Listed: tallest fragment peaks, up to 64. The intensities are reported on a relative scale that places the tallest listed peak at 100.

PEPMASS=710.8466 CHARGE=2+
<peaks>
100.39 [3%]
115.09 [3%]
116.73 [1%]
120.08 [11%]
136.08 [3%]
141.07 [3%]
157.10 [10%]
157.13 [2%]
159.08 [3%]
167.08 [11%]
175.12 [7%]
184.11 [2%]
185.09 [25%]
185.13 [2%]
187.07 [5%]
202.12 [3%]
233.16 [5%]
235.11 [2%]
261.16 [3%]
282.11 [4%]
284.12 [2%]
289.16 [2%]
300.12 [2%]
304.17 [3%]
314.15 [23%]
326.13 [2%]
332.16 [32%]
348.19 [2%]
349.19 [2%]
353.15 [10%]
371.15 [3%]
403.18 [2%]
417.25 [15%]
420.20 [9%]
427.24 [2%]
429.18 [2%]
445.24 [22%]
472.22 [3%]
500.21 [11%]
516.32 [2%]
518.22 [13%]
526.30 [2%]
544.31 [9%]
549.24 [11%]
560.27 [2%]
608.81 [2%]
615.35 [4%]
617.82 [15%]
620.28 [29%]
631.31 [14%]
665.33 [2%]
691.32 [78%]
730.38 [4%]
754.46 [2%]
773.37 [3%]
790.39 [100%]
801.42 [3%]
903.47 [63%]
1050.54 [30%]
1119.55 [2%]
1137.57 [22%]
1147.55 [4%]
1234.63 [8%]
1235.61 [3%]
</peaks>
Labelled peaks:
- 175.12: y1
- 289.16: y2
- 420.20: y3
- 549.24: y4
- 620.28: y5
- 691.32: y6
- 790.39: y7
- 903.47: y8
- 1050.54: y9
- 1137.57: y10
- 1234.63: y11
- 617.82: y11^2
- 187.07: b2
- 284.12: b3
- 371.15: b4
- 518.22: b5
- 631.31: b6
- 730.38: b7
- 801.42: b8
- 403.18: y3-17
- 608.81: y11-18^2
- 353.15: b4-18
- 500.21: b5-18
- 159.08: a2
- 157.10: internal PS-28
- 167.08: internal PS-18
- 185.09: internal PS
- 233.16: internal FI-28
- 235.11: internal SF
- 261.16: internal FI
- 282.11: internal DPS-18
- 300.12: internal DPS
- 314.15: internal PSF-18
- 332.16: internal PSF
- 348.19: internal SFI
- 445.24: internal PSFI
- 544.31: internal PSFIV
- 615.35: internal PSFIVA
- 120.08: immonium F
Possible peptides:
- ADPSFIVAAEMNR, confident, 99%
Molecular formula: C61H97N17O20S | Precursor mass error: -2.1 ppm | Intensity explained: 89% | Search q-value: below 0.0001 | Organism: Paracoccus denitrificans | Neutral mass: 1419.679 Da

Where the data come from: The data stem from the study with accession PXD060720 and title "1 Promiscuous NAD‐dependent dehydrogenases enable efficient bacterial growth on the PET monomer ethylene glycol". Species sampled: Paracoccus denitrificans SD1. Sample conditions: material: cells. The protease here was trypsin. Instrument and fragmentation method: Orbitrap Exploris 480, HCD.